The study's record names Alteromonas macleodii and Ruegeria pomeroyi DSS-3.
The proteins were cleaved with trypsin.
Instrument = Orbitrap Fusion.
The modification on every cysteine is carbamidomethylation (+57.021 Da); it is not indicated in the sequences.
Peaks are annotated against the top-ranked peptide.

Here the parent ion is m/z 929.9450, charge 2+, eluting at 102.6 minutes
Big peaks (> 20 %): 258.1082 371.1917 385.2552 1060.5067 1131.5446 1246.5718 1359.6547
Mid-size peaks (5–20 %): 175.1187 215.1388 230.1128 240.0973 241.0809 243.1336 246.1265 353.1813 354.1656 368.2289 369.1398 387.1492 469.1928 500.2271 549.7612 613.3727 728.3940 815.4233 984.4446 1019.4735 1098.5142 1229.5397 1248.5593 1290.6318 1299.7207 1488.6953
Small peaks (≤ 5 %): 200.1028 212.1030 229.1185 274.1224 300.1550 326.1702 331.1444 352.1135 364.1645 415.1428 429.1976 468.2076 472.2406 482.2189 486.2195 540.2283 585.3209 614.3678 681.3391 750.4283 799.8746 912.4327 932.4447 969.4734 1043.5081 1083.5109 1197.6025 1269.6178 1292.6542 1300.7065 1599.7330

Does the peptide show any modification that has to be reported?
None to report.

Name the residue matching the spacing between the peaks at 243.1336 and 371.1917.
The separation is 128.0581, consistent with glutamine (Q) at residue mass 128.0586.

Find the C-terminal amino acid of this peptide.
Arginine, R.

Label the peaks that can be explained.
mz,ion
175.1187,y(1)
385.2552,y(3)
728.3940,y(6)
815.4233,y(7)
1060.5067,y(9)
1131.5446,y(10)
1246.5718,y(11)
1359.6547,y(12)
1488.6953,y(13)
243.1336,b(2)
371.1917,b(3)
368.2289,y(3)-NH3
912.4327,y(8)-NH3
1229.5397,y(11)-NH3
1599.7330,y(14)-NH3
799.8746,y(14)-H2O^2+
353.1813,b(3)-H2O
354.1656,b(3)-NH3
482.2189,b(4)-H2O
215.1388,a(2)
229.1185,int(ID)
230.1128,int(EQ-CO)
240.0973,int(EQ-H2O)
258.1082,int(EQ)
300.1550,int(IDA)
326.1702,int(LDP)
369.1398,int(EQE-H2O)
387.1492,int(EQE)
429.1976,int(EIDA)
486.2195,int(QEID)

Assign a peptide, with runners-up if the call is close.
* LEQEIDAMNSDLDPLR - very strong

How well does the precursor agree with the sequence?
Theoretical m/z = 929.9462, thus error = -1.3 ppm.

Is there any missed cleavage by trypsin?
No site was missed.